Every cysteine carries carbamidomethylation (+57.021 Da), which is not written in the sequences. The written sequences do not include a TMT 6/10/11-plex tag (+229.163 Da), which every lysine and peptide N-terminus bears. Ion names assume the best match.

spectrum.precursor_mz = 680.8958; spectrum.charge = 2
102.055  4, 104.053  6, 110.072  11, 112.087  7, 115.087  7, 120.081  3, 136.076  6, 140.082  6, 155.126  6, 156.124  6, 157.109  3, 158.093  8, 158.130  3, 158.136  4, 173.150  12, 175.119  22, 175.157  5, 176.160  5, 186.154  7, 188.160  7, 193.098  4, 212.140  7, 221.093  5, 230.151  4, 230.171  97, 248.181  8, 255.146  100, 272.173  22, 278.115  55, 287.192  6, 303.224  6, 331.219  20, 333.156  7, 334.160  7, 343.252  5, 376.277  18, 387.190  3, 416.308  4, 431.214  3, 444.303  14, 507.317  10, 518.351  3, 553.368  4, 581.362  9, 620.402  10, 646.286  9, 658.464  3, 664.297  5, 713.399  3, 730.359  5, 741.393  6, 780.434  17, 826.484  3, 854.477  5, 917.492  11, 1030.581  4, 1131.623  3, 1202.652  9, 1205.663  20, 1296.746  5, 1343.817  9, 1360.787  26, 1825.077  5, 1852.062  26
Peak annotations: 376.277 y1+ +K | 507.317 y2+ +M | 620.402 y3+ +L | 780.434 y4+ +C | 917.492 y5+ +H | 1030.581 y6+ +L | 331.219 b1+ +T | 444.303 b2+ +L | 581.362 b3+ +H | 741.393 b4+ +C | 854.477 b5+ +L | 303.224 a1+ | 416.308 a2+ | 553.368 a3+ | 713.399 a4+ | 826.484 a5+ | 1360.787 parent+ | 104.053 Imm-M | 110.072 Imm-H | 230.171 intact tag
Match: TLHCLMK, almost certain
Theoretical neutral mass: 1359.7772 Da
Precursor mass error: -0.1 ppm
Intensity explained: 38%
Source protein: Golgi apparatus protein 1 (GLG1, Q92896)
Species: Homo sapiens
Observed mass: 1359.777 Da

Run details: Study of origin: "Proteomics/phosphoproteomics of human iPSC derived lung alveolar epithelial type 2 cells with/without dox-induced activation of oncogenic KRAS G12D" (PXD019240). Source organism: Homo sapiens. Recorded for this sample: strain: iPSC line with NKX2-1 GFP and SFTPC tdTomato reporters; material: iPSC-derived alveolar epithelial type 2 cells; genotype: doxycycline-inducible KRAS G12D in AAVS1; extract: whole proteome; tmt mix: doxycycline vs vehicle. enzyme=trypsin. Instrument | Q Exactive HF-X. Peaks come from MaxQuant's processed lists, in which most multiply charged fragments are given as 1+.